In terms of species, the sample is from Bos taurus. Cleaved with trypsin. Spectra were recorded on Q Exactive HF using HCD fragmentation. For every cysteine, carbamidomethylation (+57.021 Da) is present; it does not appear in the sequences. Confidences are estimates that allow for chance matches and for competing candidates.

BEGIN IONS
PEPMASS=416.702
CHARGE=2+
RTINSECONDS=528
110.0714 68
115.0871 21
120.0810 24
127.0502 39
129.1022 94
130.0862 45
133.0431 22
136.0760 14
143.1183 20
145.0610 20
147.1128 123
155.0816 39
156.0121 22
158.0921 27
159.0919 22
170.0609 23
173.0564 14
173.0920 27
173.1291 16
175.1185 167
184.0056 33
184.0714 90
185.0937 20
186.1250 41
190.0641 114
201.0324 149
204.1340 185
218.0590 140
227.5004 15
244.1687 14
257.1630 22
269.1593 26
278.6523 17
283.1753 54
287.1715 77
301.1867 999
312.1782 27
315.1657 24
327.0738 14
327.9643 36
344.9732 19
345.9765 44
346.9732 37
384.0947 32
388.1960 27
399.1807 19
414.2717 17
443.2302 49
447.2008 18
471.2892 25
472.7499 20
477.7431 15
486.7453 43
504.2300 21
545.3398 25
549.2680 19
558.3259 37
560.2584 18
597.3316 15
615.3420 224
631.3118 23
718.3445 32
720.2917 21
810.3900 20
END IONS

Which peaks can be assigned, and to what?
147.1128 y(1) +K | 204.1340 y(2) +G | 301.1867 y(3) +P | 414.2717 y(4) +I | 471.2892 y(5) +G | 558.3259 y(6) +S | 615.3420 y(7) +G | 388.1960 y(8)^2 +C | 218.0590 b(2) +GC | 129.1022 y(1)-H2O | 130.0862 y(1)-NH3 | 186.1250 y(2)-H2O | 283.1753 y(3)-H2O | 597.3316 y(7)-H2O | 190.0641 a(2) | 127.0502 int GS-H2O | 145.0610 int GS | 155.0816 int PG | 315.1657 int GSGI | 133.0431 imm. C(cam)

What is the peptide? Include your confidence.
GCGSGIPGK
Assignment confidence: secure, 99%

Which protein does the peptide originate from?
Ly6/PLAUR domain-containing protein 3 (LYPD3, F1MHK5), residues 83 to 91.